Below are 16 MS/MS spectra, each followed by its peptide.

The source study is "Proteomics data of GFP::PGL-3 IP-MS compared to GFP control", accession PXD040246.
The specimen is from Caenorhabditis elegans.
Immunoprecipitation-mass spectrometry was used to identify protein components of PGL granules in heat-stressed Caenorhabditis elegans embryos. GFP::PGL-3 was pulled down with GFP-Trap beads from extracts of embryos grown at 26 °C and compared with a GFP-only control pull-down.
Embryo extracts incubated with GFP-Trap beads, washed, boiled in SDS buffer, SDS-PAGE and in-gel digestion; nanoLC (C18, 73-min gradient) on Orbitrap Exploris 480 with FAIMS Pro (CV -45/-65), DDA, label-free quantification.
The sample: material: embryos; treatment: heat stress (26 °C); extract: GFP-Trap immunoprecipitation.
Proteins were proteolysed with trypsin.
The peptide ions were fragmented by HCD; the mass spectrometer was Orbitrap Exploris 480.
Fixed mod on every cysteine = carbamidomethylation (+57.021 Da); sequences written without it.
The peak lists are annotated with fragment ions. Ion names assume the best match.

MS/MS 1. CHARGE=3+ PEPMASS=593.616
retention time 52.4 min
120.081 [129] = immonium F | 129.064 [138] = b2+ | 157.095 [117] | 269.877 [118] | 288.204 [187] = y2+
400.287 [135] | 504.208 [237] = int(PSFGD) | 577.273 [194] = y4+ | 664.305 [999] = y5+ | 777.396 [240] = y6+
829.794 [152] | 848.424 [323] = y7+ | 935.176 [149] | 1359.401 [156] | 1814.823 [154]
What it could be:
1. AGAPSFGDVEALSCELR: 90%
Molecular formula: C75H119N21O27S; Intensity explained: 71%; Bond coverage: 6 of 16; Protein: NUP160 middle TPR domain-containing protein (npp-6, Q8T8M4); Stretches of unproven order: A1-G2, A3-E10, C14-E15, L16-R17

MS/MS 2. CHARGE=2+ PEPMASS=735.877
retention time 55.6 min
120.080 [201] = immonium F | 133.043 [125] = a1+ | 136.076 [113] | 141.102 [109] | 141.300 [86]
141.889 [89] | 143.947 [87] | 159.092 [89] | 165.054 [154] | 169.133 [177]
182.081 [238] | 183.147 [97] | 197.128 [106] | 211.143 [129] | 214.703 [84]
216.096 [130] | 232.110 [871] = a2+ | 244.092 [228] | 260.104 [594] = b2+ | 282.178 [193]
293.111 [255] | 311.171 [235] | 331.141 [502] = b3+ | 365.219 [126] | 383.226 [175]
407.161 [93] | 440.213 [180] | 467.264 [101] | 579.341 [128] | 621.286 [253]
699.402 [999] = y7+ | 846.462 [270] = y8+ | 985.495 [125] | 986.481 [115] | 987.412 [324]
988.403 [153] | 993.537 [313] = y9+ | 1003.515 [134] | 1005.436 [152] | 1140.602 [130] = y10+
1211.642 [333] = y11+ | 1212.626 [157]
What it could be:
1. CVAFFFPPATVSK: 90%
Molecular formula: C71H103N15O17S; Intensity explained: 47%; Bond coverage: 5 of 12; Protein: Conserved oligomeric Golgi complex subunit 8 (cogc-8, O44502); Stretches of unproven order: C1-V2, P7-K13

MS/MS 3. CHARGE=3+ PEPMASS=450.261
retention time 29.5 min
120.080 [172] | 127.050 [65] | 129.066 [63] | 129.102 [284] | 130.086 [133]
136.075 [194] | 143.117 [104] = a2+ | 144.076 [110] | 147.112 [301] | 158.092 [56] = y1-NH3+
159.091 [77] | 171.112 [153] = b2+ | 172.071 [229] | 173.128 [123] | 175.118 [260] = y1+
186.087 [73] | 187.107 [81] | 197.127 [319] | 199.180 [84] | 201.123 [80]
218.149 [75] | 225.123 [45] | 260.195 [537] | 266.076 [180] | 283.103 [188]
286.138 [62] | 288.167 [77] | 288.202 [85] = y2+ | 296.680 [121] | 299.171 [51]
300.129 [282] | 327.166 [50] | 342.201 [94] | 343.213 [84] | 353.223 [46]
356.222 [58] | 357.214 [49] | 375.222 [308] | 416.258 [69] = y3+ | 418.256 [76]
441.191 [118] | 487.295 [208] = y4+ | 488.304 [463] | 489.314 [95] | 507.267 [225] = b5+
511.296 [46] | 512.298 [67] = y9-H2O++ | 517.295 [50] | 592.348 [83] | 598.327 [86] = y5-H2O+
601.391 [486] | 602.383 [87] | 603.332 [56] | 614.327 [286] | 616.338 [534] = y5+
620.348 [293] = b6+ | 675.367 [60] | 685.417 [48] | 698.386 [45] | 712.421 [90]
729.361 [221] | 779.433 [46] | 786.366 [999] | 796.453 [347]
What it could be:
1. IGHAQLIEAQIR: 99%
Molecular formula: C59H101N19O17; Intensity explained: 20%; Bond coverage: 8 of 11; Protein: Eukaryotic translation initiation factor 2-alpha kinase gcn-2 (gcn-2, D0Z5N4); Stretches of unproven order: I1-G2, H3-Q5

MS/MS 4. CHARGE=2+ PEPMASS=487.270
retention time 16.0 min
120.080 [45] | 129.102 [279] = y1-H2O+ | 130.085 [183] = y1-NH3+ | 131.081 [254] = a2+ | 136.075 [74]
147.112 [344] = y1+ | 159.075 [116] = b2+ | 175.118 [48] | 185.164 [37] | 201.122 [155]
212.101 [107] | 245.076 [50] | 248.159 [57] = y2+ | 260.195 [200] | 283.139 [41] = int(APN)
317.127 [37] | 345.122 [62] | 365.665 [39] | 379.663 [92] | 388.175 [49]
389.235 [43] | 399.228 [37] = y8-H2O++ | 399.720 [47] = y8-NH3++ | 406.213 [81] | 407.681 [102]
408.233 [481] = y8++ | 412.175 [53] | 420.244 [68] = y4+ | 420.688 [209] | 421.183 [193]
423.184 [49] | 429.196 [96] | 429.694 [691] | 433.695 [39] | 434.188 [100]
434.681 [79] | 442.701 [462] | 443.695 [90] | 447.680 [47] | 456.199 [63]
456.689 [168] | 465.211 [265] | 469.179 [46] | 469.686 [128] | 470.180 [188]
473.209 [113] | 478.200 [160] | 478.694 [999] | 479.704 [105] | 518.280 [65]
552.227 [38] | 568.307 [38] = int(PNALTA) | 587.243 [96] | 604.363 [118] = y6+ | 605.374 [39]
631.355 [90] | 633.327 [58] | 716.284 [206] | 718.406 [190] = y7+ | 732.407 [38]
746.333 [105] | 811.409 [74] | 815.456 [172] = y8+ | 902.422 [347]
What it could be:
1. SAPNALTATK: 99%
Molecular formula: C41H72N12O15; Intensity explained: 27%; Bond coverage: 6 of 9; Protein: Protein TALPID3 (CELE_F26G5.1, H2KYD9); Stretches of unproven order: S1-A2, A5-L6, T7-A8

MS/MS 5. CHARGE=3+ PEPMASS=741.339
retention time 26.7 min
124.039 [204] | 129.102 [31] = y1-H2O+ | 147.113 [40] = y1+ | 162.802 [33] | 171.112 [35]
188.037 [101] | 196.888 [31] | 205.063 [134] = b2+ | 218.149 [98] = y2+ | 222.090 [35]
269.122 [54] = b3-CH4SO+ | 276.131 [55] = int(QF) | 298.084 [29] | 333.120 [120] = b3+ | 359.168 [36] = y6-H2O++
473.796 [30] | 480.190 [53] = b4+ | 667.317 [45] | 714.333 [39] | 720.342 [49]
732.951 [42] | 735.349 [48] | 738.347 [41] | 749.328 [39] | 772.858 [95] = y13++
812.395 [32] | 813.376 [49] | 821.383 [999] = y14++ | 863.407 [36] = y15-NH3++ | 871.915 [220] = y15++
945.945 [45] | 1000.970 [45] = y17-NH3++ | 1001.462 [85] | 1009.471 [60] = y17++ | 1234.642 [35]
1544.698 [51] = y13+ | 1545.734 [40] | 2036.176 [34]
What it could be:
1. GM(+15.99)QFTPPVNCPNKECVEAK: 90%
Molecular formula: C93H148N26O31S3; Intensity explained: 65%; Bond coverage: 7 of 18; Protein: DNA replication licensing factor MCM7 (mcm-7, O16297); Stretches of unproven order: G1-M2, P7-E17

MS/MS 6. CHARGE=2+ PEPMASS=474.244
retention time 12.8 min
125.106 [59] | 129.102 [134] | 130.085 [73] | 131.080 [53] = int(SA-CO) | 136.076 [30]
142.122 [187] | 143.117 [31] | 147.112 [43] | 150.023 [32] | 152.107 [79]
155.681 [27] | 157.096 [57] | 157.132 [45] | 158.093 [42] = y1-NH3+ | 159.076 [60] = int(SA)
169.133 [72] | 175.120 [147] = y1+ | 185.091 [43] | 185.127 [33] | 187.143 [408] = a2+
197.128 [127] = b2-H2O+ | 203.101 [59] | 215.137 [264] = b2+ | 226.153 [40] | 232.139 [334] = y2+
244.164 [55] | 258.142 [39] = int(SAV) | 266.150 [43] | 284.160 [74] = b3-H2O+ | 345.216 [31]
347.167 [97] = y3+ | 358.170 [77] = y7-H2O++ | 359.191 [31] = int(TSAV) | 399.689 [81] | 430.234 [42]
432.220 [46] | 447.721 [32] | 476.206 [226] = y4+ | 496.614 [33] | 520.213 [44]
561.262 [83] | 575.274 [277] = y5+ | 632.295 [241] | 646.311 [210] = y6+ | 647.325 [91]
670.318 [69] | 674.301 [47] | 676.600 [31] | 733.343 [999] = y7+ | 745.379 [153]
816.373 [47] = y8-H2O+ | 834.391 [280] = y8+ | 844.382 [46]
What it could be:
1. LTSAVEDGR: 99%
Molecular formula: C38H66N12O16; Intensity explained: 63%; Bond coverage: 8 of 8; Protein: DENN domain type RAB GEF (denn-4, U4PBM1); Stretches of unproven order: none

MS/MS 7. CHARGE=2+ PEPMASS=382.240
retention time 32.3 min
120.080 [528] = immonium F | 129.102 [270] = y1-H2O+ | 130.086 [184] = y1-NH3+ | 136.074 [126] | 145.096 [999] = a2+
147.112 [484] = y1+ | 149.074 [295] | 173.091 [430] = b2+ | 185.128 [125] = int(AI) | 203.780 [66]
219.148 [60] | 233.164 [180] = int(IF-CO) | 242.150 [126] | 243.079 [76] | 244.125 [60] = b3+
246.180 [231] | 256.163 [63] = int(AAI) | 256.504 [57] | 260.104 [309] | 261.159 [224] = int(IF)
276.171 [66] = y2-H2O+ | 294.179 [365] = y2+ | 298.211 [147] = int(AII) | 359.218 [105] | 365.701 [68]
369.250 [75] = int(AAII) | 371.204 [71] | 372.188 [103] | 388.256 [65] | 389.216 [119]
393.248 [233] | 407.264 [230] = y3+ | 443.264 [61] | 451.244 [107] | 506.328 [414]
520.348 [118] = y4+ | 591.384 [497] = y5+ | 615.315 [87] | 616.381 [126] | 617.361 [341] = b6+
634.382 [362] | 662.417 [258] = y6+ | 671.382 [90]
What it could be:
1. TAAIIFK: 99%
Molecular formula: C37H62N8O9; Intensity explained: 63%; Bond coverage: 6 of 6; Protein: Rod_C domain-containing protein (CELE_F56G4.6, Q9XUY0); Stretches of unproven order: none

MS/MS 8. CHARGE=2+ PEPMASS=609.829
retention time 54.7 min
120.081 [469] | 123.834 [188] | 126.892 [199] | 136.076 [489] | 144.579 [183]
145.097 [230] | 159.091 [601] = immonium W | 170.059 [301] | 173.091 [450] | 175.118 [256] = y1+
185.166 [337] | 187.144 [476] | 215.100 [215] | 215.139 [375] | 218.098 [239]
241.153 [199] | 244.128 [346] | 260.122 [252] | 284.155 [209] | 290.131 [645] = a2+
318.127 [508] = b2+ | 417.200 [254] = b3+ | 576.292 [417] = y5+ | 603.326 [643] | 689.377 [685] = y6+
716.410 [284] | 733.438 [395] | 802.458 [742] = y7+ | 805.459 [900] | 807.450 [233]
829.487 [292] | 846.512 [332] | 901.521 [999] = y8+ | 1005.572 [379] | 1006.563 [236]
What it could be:
1. WMVIIAQMAR: 99%
Molecular formula: C55H91N15O12S2; Intensity explained: 37%; Bond coverage: 5 of 9; Protein: Vacuolar protein sorting-associated protein 18 homolog (vps-18, Q23194); Stretches of unproven order: W1-M2, A6-A9

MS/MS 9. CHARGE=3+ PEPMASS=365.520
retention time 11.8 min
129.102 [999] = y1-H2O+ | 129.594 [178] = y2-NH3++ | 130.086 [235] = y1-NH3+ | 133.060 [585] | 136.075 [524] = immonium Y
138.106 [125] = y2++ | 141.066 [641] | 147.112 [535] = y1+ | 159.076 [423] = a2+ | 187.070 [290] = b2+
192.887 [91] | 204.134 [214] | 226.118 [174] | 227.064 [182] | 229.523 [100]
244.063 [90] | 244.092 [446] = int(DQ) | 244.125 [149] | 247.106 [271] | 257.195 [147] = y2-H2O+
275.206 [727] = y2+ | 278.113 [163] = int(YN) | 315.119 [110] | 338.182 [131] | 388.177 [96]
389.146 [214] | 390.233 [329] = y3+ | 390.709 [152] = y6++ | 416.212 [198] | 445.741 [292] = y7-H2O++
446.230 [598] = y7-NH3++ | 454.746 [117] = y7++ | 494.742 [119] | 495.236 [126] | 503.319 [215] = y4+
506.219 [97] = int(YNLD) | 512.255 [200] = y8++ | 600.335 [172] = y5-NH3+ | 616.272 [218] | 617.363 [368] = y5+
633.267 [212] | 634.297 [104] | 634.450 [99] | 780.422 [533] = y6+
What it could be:
1. ADQYNLDKK: 99%
Molecular formula: C47H75N13O17; Intensity explained: 66%; Bond coverage: 8 of 8; Protein: Protein FAM76A (CELE_K04F10.7, O44772); Stretches of unproven order: none

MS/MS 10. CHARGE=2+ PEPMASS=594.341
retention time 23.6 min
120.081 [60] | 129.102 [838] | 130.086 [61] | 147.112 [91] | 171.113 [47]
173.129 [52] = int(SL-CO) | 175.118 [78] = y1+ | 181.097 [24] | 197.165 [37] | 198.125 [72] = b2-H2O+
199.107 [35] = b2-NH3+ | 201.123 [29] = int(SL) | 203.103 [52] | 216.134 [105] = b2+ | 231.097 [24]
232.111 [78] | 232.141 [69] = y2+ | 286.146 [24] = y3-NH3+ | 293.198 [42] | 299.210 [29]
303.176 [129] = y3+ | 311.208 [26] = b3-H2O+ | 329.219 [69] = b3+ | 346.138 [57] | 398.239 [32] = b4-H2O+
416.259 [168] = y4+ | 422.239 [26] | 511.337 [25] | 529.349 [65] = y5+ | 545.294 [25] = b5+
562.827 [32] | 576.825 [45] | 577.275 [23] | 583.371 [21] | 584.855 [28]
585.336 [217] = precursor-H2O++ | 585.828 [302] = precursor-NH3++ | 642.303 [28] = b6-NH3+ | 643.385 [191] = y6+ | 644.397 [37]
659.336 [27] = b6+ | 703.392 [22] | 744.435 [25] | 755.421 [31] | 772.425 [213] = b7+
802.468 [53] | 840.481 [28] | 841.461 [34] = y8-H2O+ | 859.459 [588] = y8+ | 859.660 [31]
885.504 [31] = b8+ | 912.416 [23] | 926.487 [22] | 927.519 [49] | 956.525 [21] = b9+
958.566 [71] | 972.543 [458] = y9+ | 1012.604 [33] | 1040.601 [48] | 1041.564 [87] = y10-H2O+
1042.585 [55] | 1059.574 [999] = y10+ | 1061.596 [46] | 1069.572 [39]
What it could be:
1. KSLSENIIAGR: 99%
Molecular formula: C50H90N16O17; Intensity explained: 65%; Bond coverage: 9 of 10; Protein: Tetratricopeptide SHNi-TPR domain-containing protein (nasp-2, O17687); Stretches of unproven order: S4-E5

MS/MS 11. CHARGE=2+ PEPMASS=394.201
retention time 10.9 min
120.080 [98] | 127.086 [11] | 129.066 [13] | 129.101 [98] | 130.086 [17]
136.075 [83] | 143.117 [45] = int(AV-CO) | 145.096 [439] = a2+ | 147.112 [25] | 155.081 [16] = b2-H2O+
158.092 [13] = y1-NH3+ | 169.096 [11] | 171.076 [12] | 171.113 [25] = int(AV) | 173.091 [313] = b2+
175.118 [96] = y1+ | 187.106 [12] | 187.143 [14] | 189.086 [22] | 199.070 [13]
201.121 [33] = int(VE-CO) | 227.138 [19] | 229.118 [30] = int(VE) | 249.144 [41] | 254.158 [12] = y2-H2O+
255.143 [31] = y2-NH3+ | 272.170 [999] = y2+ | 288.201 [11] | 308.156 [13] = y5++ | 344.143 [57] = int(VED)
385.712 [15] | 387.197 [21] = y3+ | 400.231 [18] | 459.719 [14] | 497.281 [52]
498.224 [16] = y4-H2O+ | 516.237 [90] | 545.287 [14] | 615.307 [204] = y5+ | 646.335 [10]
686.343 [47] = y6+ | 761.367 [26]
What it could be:
1. TAVEDPR: 99%
Molecular formula: C32H54N10O13; Intensity explained: 76%; Bond coverage: 5 of 6; Protein: Dihydrolipoyllysine-residue succinyltransferase component of 2-oxoglutarate dehydrogenase complex, mitochondrial (dlst-1, O45148); Stretches of unproven order: V3-E4

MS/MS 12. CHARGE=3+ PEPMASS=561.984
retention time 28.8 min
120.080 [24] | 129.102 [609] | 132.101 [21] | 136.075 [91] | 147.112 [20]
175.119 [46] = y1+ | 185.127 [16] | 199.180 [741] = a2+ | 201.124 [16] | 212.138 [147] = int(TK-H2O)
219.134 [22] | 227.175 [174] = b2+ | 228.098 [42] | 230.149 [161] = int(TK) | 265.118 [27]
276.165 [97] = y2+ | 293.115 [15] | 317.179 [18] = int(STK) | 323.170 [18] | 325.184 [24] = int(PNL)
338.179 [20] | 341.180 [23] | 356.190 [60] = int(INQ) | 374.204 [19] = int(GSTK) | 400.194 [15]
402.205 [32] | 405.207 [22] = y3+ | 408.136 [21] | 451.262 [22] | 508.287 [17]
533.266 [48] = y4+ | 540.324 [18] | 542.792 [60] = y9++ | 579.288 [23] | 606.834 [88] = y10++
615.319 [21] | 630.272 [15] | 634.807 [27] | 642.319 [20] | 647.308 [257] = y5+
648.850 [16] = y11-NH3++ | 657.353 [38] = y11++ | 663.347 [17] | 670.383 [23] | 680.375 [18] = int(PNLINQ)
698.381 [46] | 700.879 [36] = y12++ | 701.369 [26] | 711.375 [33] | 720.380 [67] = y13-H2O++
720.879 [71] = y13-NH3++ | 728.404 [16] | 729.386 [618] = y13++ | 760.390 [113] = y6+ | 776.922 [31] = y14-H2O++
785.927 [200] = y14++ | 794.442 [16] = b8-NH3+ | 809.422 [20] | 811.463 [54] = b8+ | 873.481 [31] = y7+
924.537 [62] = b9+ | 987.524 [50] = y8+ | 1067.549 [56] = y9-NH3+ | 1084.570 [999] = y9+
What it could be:
1. LLGSTKPNLINQETR: 99%
Molecular formula: C72H126N22O24; Intensity explained: 76%; Bond coverage: 14 of 14; Protein: SEC7 domain-containing protein (agef-1, G5EFH7); Stretches of unproven order: none

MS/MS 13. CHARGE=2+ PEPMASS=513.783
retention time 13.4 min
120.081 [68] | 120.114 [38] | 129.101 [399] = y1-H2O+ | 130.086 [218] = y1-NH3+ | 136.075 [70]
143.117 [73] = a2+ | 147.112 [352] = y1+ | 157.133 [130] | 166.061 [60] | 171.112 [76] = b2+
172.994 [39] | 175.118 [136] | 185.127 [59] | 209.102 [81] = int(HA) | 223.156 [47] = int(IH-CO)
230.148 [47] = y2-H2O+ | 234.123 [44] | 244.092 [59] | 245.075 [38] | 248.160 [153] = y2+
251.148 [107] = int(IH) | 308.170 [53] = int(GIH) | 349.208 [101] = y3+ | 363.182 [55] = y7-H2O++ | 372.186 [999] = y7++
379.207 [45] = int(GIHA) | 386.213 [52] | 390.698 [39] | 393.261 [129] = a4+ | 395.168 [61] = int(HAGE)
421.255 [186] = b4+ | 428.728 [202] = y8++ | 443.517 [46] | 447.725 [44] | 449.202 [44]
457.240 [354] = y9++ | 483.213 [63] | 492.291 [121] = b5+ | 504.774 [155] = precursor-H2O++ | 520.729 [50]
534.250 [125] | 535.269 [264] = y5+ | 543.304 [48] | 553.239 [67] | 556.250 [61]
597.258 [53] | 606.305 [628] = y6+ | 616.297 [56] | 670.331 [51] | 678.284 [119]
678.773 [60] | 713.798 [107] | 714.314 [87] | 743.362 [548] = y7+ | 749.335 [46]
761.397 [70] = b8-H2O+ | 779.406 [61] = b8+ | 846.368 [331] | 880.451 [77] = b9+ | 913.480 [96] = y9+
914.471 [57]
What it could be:
1. LGIHAGETTK: 99%
Molecular formula: C44H75N13O15; Intensity explained: 71%; Bond coverage: 8 of 9; Protein: Probable NADH dehydrogenase [ubiquinone] flavoprotein 2, mitochondrial (nduv-2, Q20719); Stretches of unproven order: G6-E7

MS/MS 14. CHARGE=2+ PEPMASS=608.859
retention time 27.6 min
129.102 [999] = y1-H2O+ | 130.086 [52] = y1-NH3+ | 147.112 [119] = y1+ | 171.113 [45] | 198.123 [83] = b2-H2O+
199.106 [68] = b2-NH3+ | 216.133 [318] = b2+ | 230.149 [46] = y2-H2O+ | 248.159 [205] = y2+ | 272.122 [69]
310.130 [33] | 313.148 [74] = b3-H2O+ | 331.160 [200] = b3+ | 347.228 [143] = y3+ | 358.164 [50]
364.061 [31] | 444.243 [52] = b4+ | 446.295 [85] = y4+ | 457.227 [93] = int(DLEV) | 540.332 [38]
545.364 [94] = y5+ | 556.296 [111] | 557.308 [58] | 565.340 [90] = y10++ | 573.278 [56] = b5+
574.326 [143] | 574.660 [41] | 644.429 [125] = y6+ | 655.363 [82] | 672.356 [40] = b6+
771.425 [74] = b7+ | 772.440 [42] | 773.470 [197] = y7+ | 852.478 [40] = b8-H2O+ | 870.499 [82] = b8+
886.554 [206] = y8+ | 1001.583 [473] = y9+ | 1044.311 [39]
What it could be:
1. SKDLEVVVVTK: 99%
Molecular formula: C54H97N13O18; Intensity explained: 84%; Bond coverage: 10 of 10; Protein: Proteasome subunit alpha type-6 (pas-1, O17586); Stretches of unproven order: none

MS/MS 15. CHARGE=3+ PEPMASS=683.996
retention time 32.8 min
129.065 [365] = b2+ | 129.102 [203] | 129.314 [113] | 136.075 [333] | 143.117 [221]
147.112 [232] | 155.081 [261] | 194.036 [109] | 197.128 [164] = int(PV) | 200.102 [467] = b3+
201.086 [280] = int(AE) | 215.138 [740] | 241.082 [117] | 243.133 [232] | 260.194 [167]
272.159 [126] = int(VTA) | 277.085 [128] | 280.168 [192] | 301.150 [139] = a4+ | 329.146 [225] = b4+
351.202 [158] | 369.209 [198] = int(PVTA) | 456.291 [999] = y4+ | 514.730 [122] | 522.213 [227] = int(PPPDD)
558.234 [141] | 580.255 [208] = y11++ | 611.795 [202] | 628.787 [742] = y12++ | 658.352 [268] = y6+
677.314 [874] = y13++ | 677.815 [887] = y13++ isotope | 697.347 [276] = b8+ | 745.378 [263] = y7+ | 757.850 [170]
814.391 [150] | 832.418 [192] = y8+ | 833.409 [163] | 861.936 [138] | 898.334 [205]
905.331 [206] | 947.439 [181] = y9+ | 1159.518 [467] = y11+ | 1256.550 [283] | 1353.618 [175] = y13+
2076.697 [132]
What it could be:
1. GAAEPVTAPPPDDSSSDPLAR: 99%
Molecular formula: C86H136N24O34; Intensity explained: 60%; Bond coverage: 11 of 20; Protein: Hepatocyte growth factor-regulated tyrosine kinase substrate (hgrs-1, Q17796); Stretches of unproven order: G1-A2, P5-A8, P11-D12, S16-D17, P18-R21

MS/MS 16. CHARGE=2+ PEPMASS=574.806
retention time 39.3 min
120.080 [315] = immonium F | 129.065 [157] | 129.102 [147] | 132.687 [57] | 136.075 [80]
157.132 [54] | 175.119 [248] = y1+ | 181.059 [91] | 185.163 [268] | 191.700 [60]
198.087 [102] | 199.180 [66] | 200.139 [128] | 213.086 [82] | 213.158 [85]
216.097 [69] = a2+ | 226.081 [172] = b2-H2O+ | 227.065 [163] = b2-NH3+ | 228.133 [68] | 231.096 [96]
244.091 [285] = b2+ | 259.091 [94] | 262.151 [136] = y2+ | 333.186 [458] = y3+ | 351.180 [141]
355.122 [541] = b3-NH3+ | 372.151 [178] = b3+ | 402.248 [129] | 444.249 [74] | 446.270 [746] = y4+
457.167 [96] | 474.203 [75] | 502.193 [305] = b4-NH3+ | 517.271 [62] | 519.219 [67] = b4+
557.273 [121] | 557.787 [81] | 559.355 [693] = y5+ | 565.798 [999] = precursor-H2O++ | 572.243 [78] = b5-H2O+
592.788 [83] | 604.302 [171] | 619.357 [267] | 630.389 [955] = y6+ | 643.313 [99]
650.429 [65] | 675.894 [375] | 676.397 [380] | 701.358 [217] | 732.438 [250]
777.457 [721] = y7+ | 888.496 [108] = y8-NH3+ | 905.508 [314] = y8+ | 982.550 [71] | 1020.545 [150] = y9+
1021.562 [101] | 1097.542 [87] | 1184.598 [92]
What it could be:
1. QDQFAILASR: 99%
Molecular formula: C50H81N15O16; Intensity explained: 62%; Bond coverage: 9 of 9; Protein: Rab3 GTPase-activating protein regulatory subunit (rbg-2, Q22670); Stretches of unproven order: none